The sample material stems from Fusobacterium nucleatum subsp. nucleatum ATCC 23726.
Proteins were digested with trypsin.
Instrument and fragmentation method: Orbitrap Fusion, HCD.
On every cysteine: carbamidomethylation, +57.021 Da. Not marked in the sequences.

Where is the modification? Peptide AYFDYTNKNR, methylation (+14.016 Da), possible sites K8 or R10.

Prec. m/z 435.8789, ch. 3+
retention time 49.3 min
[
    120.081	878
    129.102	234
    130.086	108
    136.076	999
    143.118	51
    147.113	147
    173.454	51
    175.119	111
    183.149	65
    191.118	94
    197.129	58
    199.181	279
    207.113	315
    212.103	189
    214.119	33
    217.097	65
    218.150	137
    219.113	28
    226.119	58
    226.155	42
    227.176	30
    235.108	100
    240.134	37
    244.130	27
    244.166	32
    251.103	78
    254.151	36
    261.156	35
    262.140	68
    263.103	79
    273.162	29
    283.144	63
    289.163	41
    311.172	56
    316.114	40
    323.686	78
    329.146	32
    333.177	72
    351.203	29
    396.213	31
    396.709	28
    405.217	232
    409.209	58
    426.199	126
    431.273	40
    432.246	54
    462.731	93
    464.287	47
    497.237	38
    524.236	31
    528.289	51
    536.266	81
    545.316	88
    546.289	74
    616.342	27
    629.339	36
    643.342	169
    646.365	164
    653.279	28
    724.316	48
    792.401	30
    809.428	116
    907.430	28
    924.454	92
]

y1 at 175.119 and y2 at 289.163: consistent with K8, not with R10. site: K8 | peptide: AYFDYTNK[+14.0157]NR.

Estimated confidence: probable, 90%
Ion assignments:
- y1 +R, 175.12
- y2 +N, 289.16
- y3 +K[+14.0157], 431.27
- y4 +N, 545.32
- y4^2, 273.16
- y5 +T, 646.37
- y5^2, 323.69
- y6 +Y, 809.43
- y6^2, 405.22
- y7 +D, 924.45
- y7^2, 462.73
- y8^2 +F, 536.27
- b2 +AY, 235.11
- y4-NH3, 528.29
- y5-NH3, 629.34
- y6-NH3, 792.40
- y6-H2O^2, 396.21
- y6-NH3^2, 396.71
- y7-NH3, 907.43
- b2-H2O, 217.10
- a2, 207.11
- int FD, 263.10
- imm F, 120.08
- imm Y, 136.08